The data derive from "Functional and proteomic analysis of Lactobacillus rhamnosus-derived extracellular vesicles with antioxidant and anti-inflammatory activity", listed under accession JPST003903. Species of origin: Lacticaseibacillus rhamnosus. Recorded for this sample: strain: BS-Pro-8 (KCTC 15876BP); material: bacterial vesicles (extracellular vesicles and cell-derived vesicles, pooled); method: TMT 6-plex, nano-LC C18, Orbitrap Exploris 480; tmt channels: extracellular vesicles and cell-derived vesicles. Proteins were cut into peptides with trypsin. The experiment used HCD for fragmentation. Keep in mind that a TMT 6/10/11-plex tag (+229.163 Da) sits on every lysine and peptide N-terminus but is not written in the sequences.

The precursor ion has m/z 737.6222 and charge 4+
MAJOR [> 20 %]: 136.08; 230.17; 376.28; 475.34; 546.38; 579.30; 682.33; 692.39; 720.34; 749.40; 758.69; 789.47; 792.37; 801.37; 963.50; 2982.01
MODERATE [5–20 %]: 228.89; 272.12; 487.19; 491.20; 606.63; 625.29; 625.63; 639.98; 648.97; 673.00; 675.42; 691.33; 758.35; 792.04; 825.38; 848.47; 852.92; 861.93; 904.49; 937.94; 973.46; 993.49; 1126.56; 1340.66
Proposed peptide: EYGIGVDYVDLLPDGAVDNEAVK with a calcium ion in place of two protons (+37.947 Da) (unlocalised)
How sure: 0.90
Measured neutral mass: 2946.460 Da
Ion assignments: Y immonium 136.08 | intact tag 230.17 | internal-GVD 272.12 | y1 376.28 | y2 475.34 | y3 546.38 | b3 579.30 | y4 675.42 | y11-18^2+ 682.33 | y11^2+ 691.33 | b4 692.39 | b5 749.40 | y5 789.47 | b6 848.47 | y14-18^2+ 852.92 | y14^2+ 861.93 | y6 904.49 | b7 963.50 | b8 1126.56 | b10 1340.66